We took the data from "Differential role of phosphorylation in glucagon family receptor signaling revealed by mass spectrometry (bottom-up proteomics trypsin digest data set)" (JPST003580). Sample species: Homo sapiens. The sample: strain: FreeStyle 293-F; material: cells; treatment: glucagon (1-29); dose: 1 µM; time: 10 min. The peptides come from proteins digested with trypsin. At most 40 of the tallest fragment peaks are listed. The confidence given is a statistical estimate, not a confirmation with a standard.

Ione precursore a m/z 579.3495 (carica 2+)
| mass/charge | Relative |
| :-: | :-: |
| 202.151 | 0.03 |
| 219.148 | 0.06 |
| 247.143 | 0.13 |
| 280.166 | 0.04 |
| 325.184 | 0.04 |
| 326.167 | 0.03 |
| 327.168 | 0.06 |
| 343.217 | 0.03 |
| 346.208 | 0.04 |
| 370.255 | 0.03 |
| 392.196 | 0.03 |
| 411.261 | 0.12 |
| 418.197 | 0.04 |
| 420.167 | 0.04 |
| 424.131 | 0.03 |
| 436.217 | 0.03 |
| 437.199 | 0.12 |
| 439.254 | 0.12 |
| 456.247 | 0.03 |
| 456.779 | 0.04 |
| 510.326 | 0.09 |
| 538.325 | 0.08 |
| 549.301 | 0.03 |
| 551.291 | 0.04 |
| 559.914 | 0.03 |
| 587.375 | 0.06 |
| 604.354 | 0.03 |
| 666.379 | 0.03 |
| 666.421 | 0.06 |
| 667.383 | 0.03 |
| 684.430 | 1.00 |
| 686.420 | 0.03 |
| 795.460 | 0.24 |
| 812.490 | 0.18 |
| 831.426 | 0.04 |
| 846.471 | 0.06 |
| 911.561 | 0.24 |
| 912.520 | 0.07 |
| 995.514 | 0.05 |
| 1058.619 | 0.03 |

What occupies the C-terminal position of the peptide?
Lysine (K)

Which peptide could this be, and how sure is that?
VFVQPLDLVK (99%)

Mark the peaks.
219.148 [a2+], 247.143 [b2+], 325.184 [int. VQP], 346.208 [b3+], 439.254 [int. PLDL], 538.325 [int. PLDLV], 587.375 [y5+], 666.421 [y6-H2O+], 667.383 [b6-NH3+], 684.430 [y6+], 795.460 [y7-NH3+], 812.490 [y7+], 911.561 [y8+], 912.520 [b8+], 1058.619 [y9+]

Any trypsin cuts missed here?
Missed sites: 0.

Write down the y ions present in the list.
y5, y6, y7, y8 and y9.

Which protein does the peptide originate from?
Mitochondrial 2-oxoglutarate/malate carrier protein (SLC25A11, Q02978), residues 37 to 46.

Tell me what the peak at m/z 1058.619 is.
Ion y9+ is the peak at m/z 1058.619: the last 9 residues (FVQPLDLVK), charge 1+.